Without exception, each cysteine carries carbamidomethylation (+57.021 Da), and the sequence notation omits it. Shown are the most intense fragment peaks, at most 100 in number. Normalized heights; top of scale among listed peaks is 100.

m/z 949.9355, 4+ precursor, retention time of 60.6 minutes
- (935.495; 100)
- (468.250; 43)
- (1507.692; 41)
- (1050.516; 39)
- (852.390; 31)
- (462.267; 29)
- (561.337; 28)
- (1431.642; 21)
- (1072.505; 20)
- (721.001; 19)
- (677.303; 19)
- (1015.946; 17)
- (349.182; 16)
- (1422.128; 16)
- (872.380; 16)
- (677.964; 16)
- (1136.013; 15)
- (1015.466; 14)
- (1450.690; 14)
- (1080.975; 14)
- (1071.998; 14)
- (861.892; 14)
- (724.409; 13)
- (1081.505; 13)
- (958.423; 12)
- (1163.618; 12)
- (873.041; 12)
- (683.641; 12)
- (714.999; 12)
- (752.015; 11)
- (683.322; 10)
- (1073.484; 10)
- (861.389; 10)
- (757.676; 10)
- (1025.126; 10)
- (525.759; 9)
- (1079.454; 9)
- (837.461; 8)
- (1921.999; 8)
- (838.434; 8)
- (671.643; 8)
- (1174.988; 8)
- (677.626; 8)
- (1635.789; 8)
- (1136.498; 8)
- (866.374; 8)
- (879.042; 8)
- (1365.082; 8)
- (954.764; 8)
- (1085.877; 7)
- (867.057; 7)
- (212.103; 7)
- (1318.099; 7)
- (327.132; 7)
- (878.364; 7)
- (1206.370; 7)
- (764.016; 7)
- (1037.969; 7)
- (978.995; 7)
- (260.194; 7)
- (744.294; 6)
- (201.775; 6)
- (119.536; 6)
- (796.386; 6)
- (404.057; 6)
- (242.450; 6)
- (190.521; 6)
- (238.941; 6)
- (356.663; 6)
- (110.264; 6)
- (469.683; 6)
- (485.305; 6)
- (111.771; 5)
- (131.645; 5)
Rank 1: [Carbamyl]-HGGYKPSDEHKTDLNPDNLQGGDDLDPNYVLSSR, very likely, 90%
Modifications: carbamylation on the N-terminus | Elemental formula: C160H242N48O60 | Theoretical neutral mass: 3795.7361 Da | Matched intensity: 53% | Protein: Creatine kinase B-type (CKB, P12277) | Location: 97-130 | Organism: Homo sapiens | Order not fixed by the main ion series: H1-P6, S7-N15, P16-N18, G22-D24, S32-R34
Labelled peaks:
y3: 349.18
y4: 462.27
y5: 561.34
y6: 724.41
y7: 838.43
y8: 935.50
y8++: 468.25
y9: 1050.52
y9++: 525.76
y10: 1163.62
y13: 1450.69
y14: 1507.69
y15: 1635.79
y19++: 1037.97
b6: 683.32
b15++: 861.89
b18+++: 683.64
b19++: 1081.51
b20+++: 764.02
b26++: 1431.64
b26+++: 954.76
b28+++: 1025.13
b18-H2O++: 1015.95
b19-H2O++: 1072.51
int(NP): 212.10
int(NPD): 327.13

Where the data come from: Source organism: Homo sapiens. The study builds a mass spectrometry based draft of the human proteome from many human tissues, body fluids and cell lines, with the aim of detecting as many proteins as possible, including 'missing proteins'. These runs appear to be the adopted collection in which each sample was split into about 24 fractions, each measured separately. enzyme=trypsin. MS2 fragmentation method: HCD.